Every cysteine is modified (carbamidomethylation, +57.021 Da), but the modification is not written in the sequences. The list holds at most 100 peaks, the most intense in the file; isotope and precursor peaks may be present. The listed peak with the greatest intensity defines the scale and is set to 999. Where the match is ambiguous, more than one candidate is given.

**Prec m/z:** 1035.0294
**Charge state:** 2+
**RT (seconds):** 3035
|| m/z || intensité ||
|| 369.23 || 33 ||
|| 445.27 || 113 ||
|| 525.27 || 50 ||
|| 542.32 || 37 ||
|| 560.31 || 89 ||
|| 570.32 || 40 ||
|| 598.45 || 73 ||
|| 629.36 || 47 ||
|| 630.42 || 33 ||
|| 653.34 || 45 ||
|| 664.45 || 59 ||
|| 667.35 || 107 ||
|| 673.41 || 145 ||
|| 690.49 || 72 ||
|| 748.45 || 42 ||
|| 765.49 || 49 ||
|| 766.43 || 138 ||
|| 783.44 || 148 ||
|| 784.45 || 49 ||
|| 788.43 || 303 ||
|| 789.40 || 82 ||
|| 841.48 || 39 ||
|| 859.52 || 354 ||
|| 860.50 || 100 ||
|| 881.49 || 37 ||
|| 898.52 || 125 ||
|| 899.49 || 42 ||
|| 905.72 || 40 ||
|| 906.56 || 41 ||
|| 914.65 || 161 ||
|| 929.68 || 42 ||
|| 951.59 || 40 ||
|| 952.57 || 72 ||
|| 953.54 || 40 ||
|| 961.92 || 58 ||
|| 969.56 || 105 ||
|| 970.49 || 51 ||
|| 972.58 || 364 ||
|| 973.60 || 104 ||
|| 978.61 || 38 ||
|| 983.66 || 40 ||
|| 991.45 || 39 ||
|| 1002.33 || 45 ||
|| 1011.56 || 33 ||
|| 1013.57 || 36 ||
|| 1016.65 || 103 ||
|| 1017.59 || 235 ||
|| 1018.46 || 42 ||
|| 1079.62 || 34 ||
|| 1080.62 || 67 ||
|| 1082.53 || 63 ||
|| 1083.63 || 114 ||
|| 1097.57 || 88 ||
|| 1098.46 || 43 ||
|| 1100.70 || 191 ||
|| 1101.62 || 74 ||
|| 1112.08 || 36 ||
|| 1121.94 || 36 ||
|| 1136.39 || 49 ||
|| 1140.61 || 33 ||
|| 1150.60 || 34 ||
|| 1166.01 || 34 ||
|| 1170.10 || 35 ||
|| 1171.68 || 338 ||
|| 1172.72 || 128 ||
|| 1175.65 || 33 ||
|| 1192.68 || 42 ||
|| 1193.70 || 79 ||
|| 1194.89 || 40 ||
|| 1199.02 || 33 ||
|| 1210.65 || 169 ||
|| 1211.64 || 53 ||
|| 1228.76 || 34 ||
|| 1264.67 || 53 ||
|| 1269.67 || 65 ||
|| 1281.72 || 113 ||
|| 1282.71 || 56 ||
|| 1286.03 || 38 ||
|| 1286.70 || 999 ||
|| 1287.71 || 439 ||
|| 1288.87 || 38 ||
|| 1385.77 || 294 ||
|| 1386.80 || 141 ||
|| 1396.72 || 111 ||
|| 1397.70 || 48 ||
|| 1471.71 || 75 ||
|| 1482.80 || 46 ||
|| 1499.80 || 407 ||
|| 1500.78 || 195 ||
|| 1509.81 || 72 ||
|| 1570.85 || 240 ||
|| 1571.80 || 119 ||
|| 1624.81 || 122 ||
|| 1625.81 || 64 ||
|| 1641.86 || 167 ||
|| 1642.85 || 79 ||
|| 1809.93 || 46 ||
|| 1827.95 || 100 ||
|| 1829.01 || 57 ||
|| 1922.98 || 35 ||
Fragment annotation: 445.27 [y4], 560.31 [y5 +D], 673.41 [y6 +L], 788.43 [y7 +D], 859.52 [y8 +A], 972.58 [y9 +L], 1100.70 [y10 +Q], 1171.68 [y11 +A], 1286.70 [y12 +D], 1385.77 [y13 +V], 1499.80 [y14 +N], 1570.85 [y15 +A], 1641.86 [y16 +A], 1827.95 [y18 +GE], 914.65 [y18^2], 978.61 [y19^2 +Q], 570.32 [b6], 783.44 [b8 +NV], 898.52 [b9 +D], 969.56 [b10 +A], 1097.57 [b11 +Q], 1210.65 [b12 +L], 1281.72 [b13 +A], 1396.72 [b14 +D], 1509.81 [b15 +L], 1624.81 [b16 +D], 1922.98 [b19 +GQI], 841.48 [y8-H2O], 1082.53 [y10-H2O], 1083.63 [y10-NH3], 1269.67 [y12-NH3], 1482.80 [y14-NH3], 667.35 [b7-NH3], 765.49 [b8-H2O], 766.43 [b8-NH3], 881.49 [b9-NH3], 951.59 [b10-H2O], 952.57 [b10-NH3], 1079.62 [b11-H2O], 1080.62 [b11-NH3], 1192.68 [b12-H2O], 1193.70 [b12-NH3], 1264.67 [b13-NH3], 784.45 [b8 isotope], 789.40 [y7 isotope], 860.50 [y8 isotope], 899.49 [b9 isotope], 953.54 [b10-NH3 isotope], 970.49 [b10 isotope], 973.60 [y9 isotope], 1098.46 [b11 isotope], 1101.62 [y10 isotope], 1172.72 [y11 isotope], 1194.89 [b12-NH3 isotope], 1211.64 [b12 isotope], 1282.71 [b13 isotope], 1287.71 [y12 isotope], 1386.80 [y13 isotope], 1397.70 [b14 isotope], 1500.78 [y14 isotope], 1571.80 [y15 isotope], 1625.81 [b16 isotope], 1642.85 [y16 isotope], 1829.01 [y18 isotope]
Suggested sequence: LQGEAANVDAQLADLDGQIK
How sure: high
Mods: none
Elemental formula: C87H145N25O33
Monoisotopic mass: 2068.0437 Da
Backbone bonds with an ion: 16 of 19
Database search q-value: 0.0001
Protein: TRAF3-interacting protein 1 (CHLRE_11g467739v5, A8JBY2)
Protein positions: 460-479
Species: Chlamydomonas reinhardtii
Order not fixed by the main ion series: G3-E4, G17-I19

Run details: Species sampled: Chlamydomonas reinhardtii. Conditions of this sample: run type: fraction series; material: whole cells; fraction: 50. Enzymatic digestion was performed using trypsin. Spectra were acquired by CID fragmentation. Expect fragment mass errors of up to 0.5 m/z.